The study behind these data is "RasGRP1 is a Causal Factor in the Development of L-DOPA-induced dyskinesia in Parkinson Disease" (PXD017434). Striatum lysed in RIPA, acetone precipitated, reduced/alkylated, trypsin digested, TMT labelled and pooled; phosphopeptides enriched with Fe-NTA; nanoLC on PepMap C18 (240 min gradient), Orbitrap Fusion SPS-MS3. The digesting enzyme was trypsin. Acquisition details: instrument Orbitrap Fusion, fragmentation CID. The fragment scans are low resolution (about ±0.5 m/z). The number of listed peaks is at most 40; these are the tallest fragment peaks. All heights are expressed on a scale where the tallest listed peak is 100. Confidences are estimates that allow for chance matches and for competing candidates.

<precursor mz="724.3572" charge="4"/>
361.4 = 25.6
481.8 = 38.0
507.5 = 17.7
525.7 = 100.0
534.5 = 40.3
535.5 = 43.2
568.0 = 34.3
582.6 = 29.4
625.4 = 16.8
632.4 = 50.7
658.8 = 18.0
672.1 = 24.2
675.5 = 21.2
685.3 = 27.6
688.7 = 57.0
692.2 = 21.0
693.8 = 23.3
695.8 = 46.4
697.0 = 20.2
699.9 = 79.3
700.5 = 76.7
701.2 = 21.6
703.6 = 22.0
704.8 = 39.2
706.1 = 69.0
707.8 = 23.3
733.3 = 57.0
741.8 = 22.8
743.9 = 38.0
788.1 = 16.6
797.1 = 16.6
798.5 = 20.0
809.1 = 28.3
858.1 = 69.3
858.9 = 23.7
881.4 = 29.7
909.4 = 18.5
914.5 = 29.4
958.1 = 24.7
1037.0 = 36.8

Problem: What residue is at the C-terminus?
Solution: Lysine, written K.

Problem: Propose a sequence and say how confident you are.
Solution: [+229.1629]-APHWTSASLTEAAAHPHS[+79.9663]PEMK[+229.1629] (prob. 99%)

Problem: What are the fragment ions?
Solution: 699.9 p-H3PO4++++ | 858.1 y13++ | 706.1 b11++ | 733.3 y4 | 535.5 b3 | 534.5 b8++ | 1037.0 y17++ | 568.0 y7++ | 881.4 b15++ or a6 | 914.5 y14++ | 809.1 y13-H3PO4++ | 361.4 b4++ | 958.1 y15++ | 672.1 y9++ | 693.8 y11-H3PO4++ | 741.8 b12++ | 798.5 y12-H2O++ | 909.4 b6

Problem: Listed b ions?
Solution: b3, b4, b6, b8, b11 and b12.

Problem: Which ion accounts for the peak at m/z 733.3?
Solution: The ion y4 gives the peak at m/z 733.3; it corresponds to the last 4 residues (PEMK), charge 1+.

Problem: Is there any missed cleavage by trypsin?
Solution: No missed cleavages.